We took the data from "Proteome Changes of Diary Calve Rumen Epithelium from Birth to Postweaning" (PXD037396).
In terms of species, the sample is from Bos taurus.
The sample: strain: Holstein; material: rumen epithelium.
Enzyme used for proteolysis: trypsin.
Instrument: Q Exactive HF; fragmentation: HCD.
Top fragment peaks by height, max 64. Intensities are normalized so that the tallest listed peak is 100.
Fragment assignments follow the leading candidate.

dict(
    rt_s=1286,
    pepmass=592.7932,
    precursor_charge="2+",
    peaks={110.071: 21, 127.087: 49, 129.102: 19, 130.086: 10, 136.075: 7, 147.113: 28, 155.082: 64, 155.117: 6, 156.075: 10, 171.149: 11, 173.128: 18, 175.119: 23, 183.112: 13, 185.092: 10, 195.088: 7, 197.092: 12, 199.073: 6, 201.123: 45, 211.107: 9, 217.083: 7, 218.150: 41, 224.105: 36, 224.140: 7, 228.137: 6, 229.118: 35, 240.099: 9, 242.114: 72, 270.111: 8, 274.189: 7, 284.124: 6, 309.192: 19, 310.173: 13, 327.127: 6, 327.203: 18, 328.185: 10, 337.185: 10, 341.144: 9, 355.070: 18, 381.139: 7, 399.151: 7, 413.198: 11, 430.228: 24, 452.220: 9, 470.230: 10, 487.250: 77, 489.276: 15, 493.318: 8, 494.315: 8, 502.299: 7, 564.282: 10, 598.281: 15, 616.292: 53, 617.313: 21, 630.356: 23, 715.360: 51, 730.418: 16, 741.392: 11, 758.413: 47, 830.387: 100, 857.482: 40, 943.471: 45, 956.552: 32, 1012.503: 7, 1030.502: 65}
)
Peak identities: [(147.113, "y1 +K"), (218.150, "y2 +A"), (430.228, "y4 +PD"), (487.250, "y5 +G"), (616.292, "y6 +E"), (715.360, "y7 +V"), (830.387, "y8 +D"), (943.471, "y9 +L"), (1030.502, "y10 +S"), (564.282, "y11^2 +P"), (155.082, "b2 +GP"), (242.114, "b3 +S"), (129.102, "y1-18"), (130.086, "y1-17"), (201.123, "y2-17"), (413.198, "y4-17"), (598.281, "y6-18"), (224.105, "b3-18"), (337.185, "b4-18"), (127.087, "a2"), (185.092, "int PS"), (284.124, "int EGP"), (341.144, "int GPDA"), (399.151, "int EGPD")]
Match: GPSLDVEGPDAK, probability 99%
Modified residues: none | Molecular formula: C50H81N13O20 | Monoisotopic mass: 1183.5721 Da | Error: -0.2 ppm | Intensity explained: 60% | Bonds covered: 10 of 11 | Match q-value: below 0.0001 | Species: Bos taurus | Measured neutral mass: 1183.572 Da
Probable second peptide in the scan: EVVVQQEVVR (2+), giving y1 175.119, b2 229.118, y2 274.189, b3 328.185, y4 502.299, y5 630.356, y6 758.413, y7 857.482, y8 956.552